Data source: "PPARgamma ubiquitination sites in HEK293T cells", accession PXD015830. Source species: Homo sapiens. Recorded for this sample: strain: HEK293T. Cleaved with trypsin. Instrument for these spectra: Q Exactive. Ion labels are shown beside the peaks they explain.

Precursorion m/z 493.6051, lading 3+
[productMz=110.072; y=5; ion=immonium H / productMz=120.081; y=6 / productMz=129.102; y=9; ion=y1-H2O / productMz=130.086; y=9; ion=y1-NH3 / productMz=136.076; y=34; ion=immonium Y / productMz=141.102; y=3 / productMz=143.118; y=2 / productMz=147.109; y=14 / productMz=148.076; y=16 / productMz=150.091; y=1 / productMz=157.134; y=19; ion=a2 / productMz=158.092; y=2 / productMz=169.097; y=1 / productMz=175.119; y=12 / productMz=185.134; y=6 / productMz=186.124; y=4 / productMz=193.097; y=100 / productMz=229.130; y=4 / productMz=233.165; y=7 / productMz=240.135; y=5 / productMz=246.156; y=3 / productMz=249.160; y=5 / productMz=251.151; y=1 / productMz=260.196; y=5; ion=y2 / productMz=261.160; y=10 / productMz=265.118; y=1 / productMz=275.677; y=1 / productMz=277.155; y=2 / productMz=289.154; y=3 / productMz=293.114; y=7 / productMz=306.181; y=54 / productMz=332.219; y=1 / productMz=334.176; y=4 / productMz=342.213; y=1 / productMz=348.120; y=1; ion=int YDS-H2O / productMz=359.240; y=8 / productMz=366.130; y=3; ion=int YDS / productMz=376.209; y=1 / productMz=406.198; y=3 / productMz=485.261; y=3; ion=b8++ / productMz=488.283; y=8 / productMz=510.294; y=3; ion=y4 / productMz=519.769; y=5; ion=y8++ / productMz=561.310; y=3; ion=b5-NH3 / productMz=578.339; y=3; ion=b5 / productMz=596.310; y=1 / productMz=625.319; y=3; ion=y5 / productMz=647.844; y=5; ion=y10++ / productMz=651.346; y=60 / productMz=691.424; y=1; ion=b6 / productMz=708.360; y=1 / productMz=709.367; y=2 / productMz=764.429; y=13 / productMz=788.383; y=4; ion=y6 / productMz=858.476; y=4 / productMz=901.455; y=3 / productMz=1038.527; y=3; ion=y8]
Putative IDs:
1. ALAK(cam)HLYDSYIK	70%